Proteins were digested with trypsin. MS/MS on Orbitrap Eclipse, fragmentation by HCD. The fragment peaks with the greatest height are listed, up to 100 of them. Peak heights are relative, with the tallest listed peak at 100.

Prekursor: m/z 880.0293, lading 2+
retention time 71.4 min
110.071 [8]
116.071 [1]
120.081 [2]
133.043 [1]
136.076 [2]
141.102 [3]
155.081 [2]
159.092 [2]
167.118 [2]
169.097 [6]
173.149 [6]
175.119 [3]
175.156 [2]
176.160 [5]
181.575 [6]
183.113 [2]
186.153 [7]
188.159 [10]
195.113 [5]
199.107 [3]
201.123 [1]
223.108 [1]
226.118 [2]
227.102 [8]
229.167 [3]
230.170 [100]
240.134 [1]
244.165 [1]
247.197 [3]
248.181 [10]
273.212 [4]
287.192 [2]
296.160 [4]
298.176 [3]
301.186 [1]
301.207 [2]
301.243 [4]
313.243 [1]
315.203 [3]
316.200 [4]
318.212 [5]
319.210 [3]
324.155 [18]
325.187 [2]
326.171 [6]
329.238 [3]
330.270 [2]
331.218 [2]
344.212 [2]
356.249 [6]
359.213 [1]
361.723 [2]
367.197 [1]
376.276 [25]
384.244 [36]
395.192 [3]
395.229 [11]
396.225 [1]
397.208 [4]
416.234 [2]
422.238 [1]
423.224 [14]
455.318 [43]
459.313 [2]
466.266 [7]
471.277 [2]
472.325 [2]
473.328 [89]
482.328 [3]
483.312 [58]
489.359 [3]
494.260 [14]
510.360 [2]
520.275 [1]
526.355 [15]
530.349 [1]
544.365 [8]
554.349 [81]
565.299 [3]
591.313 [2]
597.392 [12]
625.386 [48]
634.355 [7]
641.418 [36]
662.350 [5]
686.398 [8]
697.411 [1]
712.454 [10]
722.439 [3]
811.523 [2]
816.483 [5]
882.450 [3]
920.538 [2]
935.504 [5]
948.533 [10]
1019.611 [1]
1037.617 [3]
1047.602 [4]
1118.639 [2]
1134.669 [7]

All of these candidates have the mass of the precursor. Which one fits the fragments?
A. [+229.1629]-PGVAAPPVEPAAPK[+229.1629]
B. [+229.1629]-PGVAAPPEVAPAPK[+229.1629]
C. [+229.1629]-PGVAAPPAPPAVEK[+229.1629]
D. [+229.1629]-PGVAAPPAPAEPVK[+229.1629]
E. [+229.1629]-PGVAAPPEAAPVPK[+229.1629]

Answer: B

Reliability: 99%
Fragment assignments: 230.170 = tag ion, 473.328 = y2, 554.349 = b4, 483.312 = b3, 625.386 = b5, 455.318 = a3, 641.418 = y4, 384.244 = b2, 376.276 = y1, 324.155 = internal PPE, 526.355 = y3-H2O, 423.224 = internal PPEV, 494.260 = internal PPEVA, 597.392 = a5, 712.454 = y5, 948.533 = b8, 227.102 = internal PE, 544.365 = y3, 1134.669 = y9, 169.097 = internal AP, 326.171 = internal PEV, 356.249 = a2, 195.113 = internal PP, 397.208 = internal PEVA, 1047.602 = b9, 141.102 = internal AP-CO, 199.107 = internal PE-CO, 565.299 = internal PEVAPA, 722.439 = b6, 395.192 = internal APPE, 1037.617 = y8, 1118.639 = b10, 920.538 = a8, 811.523 = y6, 167.118 = internal PP-CO, 591.313 = internal PPEVAP, 1019.611 = y8-H2O, 240.134 = internal AAP